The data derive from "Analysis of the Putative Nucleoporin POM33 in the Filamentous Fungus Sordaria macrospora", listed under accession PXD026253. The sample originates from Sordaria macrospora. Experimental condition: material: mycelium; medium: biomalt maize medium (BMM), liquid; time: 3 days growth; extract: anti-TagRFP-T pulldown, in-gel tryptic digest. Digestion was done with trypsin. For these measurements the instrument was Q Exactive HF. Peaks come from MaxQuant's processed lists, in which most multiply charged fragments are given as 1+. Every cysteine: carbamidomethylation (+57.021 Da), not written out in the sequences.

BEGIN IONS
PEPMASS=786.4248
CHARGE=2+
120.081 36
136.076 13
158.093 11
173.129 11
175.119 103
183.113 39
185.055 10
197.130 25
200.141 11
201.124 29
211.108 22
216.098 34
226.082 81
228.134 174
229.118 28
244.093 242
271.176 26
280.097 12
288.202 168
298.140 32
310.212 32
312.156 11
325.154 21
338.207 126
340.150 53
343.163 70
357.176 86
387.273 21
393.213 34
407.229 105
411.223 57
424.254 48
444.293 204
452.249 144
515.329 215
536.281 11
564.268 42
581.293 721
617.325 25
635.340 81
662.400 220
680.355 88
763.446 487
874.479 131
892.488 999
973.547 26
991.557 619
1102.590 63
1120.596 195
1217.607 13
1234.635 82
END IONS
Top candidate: (-17.03)-QLLNEVETFAGVLR - high, 99%
PTMs: cyclisation to pyroglutamate on the N-terminus; Chemical formula: C71H114N18O22; Theoretical neutral mass: 1570.8355 Da; Intensity explained: 92%; Backbone bonds with an ion: 11 of 13; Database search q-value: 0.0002; Order not fixed by the main ion series: Q1-L3
Fragment matches:
- y1, 175.119
- y2, 288.202
- y3, 387.273
- y4, 444.293
- y5, 515.329
- y6, 662.400
- y7, 763.446
- y8, 892.488
- y9, 991.557
- y10, 1120.596
- y11, 1234.635
- b3, 338.207
- b4, 452.249
- b5, 581.293
- b6, 680.355
- y1-NH3, 158.093
- y2-NH3, 271.176
- y8-H2O, 874.479
- y9-H2O, 973.547
- y10-H2O, 1102.590
- y11-NH3, 1217.607
- b5-NH3, 564.268
- a2, 197.130
- a3, 310.212
- a4, 424.254
- int. LN-CO, 200.141
- int. EV-CO, 201.124
- int. EV-H2O, 211.108
- int. NE-CO, 216.098
- int. NE-H2O, 226.082
- int. LN, 228.134
- int. EV, 229.118
- int. NE, 244.093
- int. NEV, 343.163
- int. LNE, 357.176
- immonium F, 120.081